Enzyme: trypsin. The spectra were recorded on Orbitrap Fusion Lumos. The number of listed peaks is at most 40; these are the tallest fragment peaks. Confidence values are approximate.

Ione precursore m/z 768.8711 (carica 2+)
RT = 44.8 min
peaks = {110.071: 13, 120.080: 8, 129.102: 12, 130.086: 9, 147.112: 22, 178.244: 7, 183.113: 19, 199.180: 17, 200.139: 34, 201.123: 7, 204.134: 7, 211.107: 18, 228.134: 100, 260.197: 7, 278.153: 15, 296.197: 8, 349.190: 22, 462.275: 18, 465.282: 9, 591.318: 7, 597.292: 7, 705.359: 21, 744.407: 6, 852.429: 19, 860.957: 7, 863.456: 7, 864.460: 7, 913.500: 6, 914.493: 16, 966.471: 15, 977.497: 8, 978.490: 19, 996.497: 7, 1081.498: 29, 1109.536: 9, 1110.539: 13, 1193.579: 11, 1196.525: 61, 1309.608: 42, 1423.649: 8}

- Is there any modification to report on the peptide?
  The answer is no.

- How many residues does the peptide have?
  Peptide length = 13 residues.

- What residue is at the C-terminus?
  Lysine, symbol K.

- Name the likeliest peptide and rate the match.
  * INIDDNFNELAMK [firm, 99%]

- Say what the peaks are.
    120.080 Imm-F
  129.102 y1-H2O
  130.086 y1-NH3
  147.112 y1
  200.139 a2
  211.107 b2-NH3
  228.134 b2
  278.153 y2
  349.190 y3
  462.275 y4
  591.318 y5
  705.359 y6
  852.429 y7
  966.471 y8
  1081.498 y9
  1196.525 y10
  1309.608 y11
  1423.649 y12

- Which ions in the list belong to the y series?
  y1, y2, y3, y4, y5, y6, y7, y8, y9, y10, y11 and y12.

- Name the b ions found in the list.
  b2.

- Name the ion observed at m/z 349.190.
  That peak, m/z 349.190, is y3: the last 3 residues (AMK), charge 1+.